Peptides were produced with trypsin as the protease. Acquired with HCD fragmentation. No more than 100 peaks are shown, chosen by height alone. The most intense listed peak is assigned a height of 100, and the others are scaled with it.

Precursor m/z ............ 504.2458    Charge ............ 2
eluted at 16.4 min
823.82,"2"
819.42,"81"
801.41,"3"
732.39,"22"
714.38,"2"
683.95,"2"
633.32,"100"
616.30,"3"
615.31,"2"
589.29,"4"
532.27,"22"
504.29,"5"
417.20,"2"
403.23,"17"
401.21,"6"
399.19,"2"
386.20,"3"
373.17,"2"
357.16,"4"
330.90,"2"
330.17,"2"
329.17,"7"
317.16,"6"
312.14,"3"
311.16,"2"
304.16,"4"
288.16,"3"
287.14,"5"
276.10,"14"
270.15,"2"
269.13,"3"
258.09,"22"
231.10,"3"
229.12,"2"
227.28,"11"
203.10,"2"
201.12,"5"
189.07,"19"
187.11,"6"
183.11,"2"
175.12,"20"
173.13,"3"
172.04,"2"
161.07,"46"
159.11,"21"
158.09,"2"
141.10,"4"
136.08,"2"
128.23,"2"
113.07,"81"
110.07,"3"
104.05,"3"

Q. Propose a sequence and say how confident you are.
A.
* GMSVTEVER, probability 99%

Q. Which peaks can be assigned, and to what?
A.
175.12 → y1
304.16 → y2
403.23 → y3
532.27 → y4
633.32 → y5
317.16 → y5++
732.39 → y6
819.42 → y7
189.07 → b2
276.10 → b3
158.09 → y1-NH3
287.14 → y2-NH3
386.20 → y3-NH3
615.31 → y5-H2O
616.30 → y5-NH3
714.38 → y6-H2O
801.41 → y7-H2O
401.21 → y7-H2O++
258.09 → b3-H2O
357.16 → b4-H2O
161.07 → a2
159.11 → int(SV-CO)
173.13 → int(VT-CO)
183.11 → int(VT-H2O)
187.11 → int(SV)
201.12 → int(VT)
203.10 → int(TE-CO)
229.12 → int(EV)
231.10 → int(TE)
270.15 → int(SVT-H2O)
288.16 → int(SVT)
330.17 → int(VTE)
417.20 → int(SVTE)
104.05 → Imm-M

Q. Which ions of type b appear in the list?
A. b2 and b3.

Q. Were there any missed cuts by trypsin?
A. None.

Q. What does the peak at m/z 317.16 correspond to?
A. At m/z 317.16: y5++, corresponding to the last 5 residues (TEVER), charge 2+.